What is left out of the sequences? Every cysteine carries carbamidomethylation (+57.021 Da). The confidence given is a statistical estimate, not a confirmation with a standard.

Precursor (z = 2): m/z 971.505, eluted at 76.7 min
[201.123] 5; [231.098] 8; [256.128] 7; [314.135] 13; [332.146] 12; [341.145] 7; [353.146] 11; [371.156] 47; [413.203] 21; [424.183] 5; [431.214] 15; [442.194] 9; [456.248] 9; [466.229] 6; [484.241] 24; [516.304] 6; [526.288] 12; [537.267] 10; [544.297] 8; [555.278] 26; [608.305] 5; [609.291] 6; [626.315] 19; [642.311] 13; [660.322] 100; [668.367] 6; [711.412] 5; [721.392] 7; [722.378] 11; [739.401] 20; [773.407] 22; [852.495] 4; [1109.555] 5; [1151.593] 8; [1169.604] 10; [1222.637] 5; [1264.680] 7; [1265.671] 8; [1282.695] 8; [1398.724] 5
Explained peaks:
y7	660.32
y8	773.41
y14	1398.72
b2	231.10
b3	332.15
b4	431.21
b5	544.30
b11	1169.60
b12	1282.70
y7-H2O	642.31
b3-H2O	314.14
b4-H2O	413.20
b5-H2O	526.29
b11-H2O	1151.59
b12-H2O	1264.68
b12-NH3	1265.67
a5	516.30
int(TV)	201.12
int(PGT)	256.13
int(PEN)	341.15
int(PGTD)	371.16
int(PENT)	442.19
int(PGTDL)	484.24
int(PENTL)	555.28
int(PENTLA)	626.32
Likeliest peptide: TETVLPENTLALPGTDLAS
Conf.: 0.90
PTMs: none | Elemental formula: C84H140N20O32 | Matched intensity: 78% | Protein match: SspA (sspA, C5H8J4) | Location: 159-177 | Taxon: Aspergillus oryzae | Observed mass: 1940.995 Da | Cleavage: one end was not made by the enzyme | Order taken from the database: T1-E2, P6-A11, P13-S19

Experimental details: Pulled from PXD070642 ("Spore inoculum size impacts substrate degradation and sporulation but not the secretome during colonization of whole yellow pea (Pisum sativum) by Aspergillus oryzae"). The study covers Lathyrus oleraceus and Aspergillus oryzae RIB40. Aqueous extracts of colonized peas; SDC lysis, TCEP/CAA reduction-alkylation, Lys-C/trypsin digestion, C18 cleanup; nanoLC C18 85 min gradient, Orbitrap Exploris 480 DDA HCD, technical triplicates. Sample conditions: material: aqueous extract of colonized pea; time: 7 days; medium: whole yellow pea (solid-state fermentation). Proteolysis was carried out with trypsin. What were the spectra measured on? Orbitrap Exploris 480.